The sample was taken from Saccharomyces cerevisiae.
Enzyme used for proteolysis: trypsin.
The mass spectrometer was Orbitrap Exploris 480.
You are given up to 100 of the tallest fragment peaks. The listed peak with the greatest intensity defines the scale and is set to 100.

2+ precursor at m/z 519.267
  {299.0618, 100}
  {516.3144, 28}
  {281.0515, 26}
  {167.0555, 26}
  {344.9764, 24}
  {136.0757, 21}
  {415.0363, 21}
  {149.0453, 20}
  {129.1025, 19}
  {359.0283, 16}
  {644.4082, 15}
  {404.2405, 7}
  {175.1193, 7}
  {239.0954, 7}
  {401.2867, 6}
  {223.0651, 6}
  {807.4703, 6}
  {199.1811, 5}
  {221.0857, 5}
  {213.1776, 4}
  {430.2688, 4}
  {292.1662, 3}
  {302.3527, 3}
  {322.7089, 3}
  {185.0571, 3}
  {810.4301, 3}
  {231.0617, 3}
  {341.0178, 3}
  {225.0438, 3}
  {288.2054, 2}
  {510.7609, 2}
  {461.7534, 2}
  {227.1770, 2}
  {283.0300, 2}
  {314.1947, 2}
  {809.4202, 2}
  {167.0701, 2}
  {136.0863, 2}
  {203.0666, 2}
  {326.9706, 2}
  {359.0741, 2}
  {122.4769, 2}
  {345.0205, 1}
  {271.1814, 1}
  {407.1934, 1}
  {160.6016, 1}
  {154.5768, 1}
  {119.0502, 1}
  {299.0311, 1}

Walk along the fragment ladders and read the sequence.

The precursor at m/z 519.267, charge 2+, has a neutral mass of 1036.519 Da.

The y-ion series, read from the C-terminus, with a start of 19.018 (water plus a proton):
y1 175.1193: +156.1015 = R
y2 288.2054: +113.0861 = L/I
y3 401.2867: +113.0813 = L/I
y4 516.3144: +115.0277 = D
y5 644.4082: +128.0938 = K
y6 807.4703: +163.0621 = Y
From: last y ion; to: whole peptide (MH+); difference: 230.06 = maybe D + D

Reading, N- to C-terminus: <230.06>YKDLLR (unresolved stretches are given as masses). Mass does not tell L from I, so L stands for either.

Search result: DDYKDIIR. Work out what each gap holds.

230.06 Da is DD, whose residues add up to 230.054.
The whole peptide comes to 1036.519 Da, against 1036.519 measured.

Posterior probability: 99%
Labelled peaks: immonium Y 136.08, y1 175.12, a2 203.07, b2 231.06, y2 288.21, y5-17(2+) 314.19, y5(2+) 322.71, y3 401.29, y6(2+) 404.24, internal DYK 407.19, y7(2+) 461.75, y4 516.31, y5 644.41, y6 807.47